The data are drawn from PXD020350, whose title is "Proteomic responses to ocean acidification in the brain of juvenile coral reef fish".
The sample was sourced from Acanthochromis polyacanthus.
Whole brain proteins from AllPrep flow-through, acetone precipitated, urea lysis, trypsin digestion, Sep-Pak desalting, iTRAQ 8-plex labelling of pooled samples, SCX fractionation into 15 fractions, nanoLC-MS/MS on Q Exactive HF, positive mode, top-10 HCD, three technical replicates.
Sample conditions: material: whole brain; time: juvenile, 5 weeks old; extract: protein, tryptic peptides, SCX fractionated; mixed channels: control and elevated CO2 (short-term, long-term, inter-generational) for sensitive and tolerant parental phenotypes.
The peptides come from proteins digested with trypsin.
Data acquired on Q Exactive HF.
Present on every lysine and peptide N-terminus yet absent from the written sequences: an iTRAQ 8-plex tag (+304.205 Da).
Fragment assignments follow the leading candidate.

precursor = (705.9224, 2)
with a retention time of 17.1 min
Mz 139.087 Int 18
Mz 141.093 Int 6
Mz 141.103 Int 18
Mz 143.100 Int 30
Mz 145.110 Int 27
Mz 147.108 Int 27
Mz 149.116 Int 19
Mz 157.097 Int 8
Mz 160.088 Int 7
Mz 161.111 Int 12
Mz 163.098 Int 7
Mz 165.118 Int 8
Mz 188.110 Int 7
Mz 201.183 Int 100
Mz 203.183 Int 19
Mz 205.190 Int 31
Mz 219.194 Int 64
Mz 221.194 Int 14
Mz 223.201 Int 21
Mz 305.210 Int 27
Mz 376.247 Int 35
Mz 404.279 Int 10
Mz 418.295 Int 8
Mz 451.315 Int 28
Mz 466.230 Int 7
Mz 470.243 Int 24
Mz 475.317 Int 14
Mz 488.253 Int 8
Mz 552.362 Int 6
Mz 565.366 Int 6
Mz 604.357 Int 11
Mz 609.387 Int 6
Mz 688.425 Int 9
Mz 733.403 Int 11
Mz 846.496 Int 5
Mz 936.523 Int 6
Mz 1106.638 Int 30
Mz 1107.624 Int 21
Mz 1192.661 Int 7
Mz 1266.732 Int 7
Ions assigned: 451.32 -> y1 +K; 565.37 -> y2 +N; 936.52 -> y5 +EEL; 376.25 -> b1 +A; 475.32 -> b2 +V; 604.36 -> b3 +E; 733.40 -> b4 +E; 846.50 -> b5 +L; 305.21 -> tag ion
Candidate: AVEELNK, confident
Molecular formula: C48[13C]14H107N15[15N]2O19 | Theoretical neutral mass: 1409.8340 Da | Precursor mass error: -2.6 ppm | Explained intensity: 20% | Protein match: Programmed cell death 6-interacting protein (A0A3Q1FN14) | Species: Acanthochromis polyacanthus